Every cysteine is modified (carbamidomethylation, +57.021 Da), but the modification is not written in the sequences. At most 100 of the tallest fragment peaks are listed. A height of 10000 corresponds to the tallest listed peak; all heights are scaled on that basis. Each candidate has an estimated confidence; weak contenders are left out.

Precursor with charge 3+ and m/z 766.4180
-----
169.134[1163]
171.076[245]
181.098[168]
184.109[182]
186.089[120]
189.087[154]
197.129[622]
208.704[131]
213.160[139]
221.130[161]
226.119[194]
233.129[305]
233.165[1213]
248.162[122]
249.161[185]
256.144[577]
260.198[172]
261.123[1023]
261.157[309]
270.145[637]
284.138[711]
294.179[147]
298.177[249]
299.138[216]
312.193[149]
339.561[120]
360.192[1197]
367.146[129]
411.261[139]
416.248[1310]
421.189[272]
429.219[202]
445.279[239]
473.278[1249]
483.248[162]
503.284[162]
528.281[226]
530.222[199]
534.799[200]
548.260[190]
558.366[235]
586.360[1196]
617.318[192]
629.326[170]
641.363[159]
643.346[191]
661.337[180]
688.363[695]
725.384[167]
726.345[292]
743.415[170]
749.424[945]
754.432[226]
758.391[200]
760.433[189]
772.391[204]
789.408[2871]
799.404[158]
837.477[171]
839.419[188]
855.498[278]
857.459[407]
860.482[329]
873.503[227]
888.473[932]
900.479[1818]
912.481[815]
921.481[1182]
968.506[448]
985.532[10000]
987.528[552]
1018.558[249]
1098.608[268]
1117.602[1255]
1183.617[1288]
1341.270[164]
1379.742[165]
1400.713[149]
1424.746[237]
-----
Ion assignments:
260.20,y2 +LK
503.28,y4 +NE
617.32,y5 +N
688.36,y6 +A
789.41,y7 +T
888.47,y8 +V
985.53,y9 +P
1098.61,y10 +I
1424.75,y12 +YY
189.09,b2 +TS
760.43,b7
873.50,b8 +L
772.39,y7-NH3
968.51,y9-NH3
171.08,b2-H2O
270.15,b3-H2O
629.33,b6-H2O
855.50,b8-H2O
1018.56,b9-H2O
169.13,internal VP-CO
186.09,internal AN
197.13,internal VP
213.16,internal VL
233.13,internal PY-CO
261.12,internal PY
298.18,internal PVT
360.19,internal VPY
411.26,internal IPVT
473.28,internal PYVL
586.36,internal PYVLL
749.42,internal PYVLLY
Call: TSVPYVLLYYIPVTANNELK (high)
Monoisotopic mass: 2296.2355 Da
Error: -1.4 ppm
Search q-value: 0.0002

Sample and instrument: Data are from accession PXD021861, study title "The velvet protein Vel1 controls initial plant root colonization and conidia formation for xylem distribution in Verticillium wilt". Derived from Verticillium dahliae JR2. Protease for the digest: trypsin. Spectra were acquired on Q Exactive HF. Fragments with a clear isotope pattern were recalculated as singly charged ions.